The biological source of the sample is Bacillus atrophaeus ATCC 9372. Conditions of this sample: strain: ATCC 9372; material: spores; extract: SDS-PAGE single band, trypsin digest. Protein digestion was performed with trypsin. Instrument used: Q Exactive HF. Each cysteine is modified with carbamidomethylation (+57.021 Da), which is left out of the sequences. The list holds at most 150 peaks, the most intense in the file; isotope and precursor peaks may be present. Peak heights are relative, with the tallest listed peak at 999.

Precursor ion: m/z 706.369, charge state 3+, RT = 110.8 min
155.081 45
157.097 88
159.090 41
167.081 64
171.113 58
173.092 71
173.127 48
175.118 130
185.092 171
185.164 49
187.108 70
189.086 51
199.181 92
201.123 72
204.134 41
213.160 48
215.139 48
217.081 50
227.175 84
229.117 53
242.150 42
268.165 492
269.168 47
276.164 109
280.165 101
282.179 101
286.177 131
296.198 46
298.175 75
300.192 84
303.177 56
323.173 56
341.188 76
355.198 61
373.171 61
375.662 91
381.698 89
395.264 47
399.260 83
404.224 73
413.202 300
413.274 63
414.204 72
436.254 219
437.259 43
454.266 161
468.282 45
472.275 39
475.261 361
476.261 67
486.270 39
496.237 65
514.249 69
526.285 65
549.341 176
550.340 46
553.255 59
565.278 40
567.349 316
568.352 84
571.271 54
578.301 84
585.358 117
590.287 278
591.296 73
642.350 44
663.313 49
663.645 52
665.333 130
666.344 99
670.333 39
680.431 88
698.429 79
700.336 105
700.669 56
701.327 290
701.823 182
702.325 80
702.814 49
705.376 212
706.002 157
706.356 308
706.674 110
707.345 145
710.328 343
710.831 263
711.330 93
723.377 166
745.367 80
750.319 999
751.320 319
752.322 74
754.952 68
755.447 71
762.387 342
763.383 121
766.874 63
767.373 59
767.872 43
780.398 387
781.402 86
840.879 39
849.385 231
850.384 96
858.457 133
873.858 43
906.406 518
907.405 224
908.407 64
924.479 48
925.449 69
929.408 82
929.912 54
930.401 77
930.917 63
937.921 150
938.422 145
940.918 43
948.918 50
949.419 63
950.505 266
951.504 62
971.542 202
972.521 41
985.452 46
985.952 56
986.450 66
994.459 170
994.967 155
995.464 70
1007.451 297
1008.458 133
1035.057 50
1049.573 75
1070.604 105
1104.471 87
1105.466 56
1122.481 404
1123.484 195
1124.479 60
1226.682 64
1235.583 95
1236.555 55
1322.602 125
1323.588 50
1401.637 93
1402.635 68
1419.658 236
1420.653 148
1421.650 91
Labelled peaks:
y1 +R: 175.118
y2 +T: 276.164
y3 +Q: 404.224
y4 +A: 475.261
y5 +D: 590.287
y6 +C: 750.319
y6^2: 375.662
y7 +V: 849.385
y8 +G: 906.406
y9 +T: 1007.451
y10 +D: 1122.481
y12 +SI: 1322.602
y13 +P: 1419.658
y13^2: 710.328
y14^2 +I: 766.874
b2 +AT: 173.092
b3 +I: 286.177
b4 +I: 399.260
b6 +SV: 585.358
y10-18: 1104.471
y13-18: 1401.637
y13-18^2: 701.327
b2-18: 155.081
b3-18: 268.165
b5-18: 468.282
b6-18: 567.349
b7-18: 680.431
int. GV: 157.097
int. PS-18: 167.081
int. IS-28: 173.127
int. PS: 185.092
int. VI-28: 185.164
int. SV: 187.108
int. DT-28: 189.086
int. II-28: 199.181
int. IS: 201.123
int. VI: 213.160
int. TI: 215.139
int. DT: 217.081
int. II: 227.175
int. ID: 229.117
int. IPS-18: 280.165
int. ISV-18: 282.179
int. IPS: 298.175
int. ISV: 300.192
int. DTGV: 373.171
int. PSID: 413.202
int. IISV: 413.274
int. PSIDT: 514.249
int. PSIDTG: 571.271
b3-18 iso1: 269.168
int. PSID iso1: 414.204
y4 iso1: 476.261
b6-18 iso1: 568.352
y5 iso1: 591.296
y13-18^2 iso1: 701.823
y13-18^2 iso2: 702.325
y13^2 iso1: 710.831
y13^2 iso2: 711.330
y6 iso1: 751.320
y6 iso2: 752.322
y14^2 iso1: 767.373
y14^2 iso2: 767.872
y7 iso1: 850.384
y8 iso1: 907.405
y8 iso2: 908.407
y9 iso1: 1008.458
y10-18 iso1: 1105.466
y10 iso1: 1123.484
y10 iso2: 1124.479
y13-18 iso1: 1402.635
y13 iso1: 1420.653
y13 iso2: 1421.650
Candidates, best first:
1. ATIISVIPSIDTGVCDAQTR: 99%
Mods: only the fixed ones
Explained intensity: 59%
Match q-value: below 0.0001
Measured neutral mass: 2116.085 Da
Probable second peptide in the scan: IKSDSDVLLVVGIGGSYLGAR, charge 3, m/z 707.06; its peaks: y3 303.177, y7 723.377, b7 745.367, y8 780.398, b8 858.457, y10 950.505, b9 971.542, y11 1049.573, b10 1070.604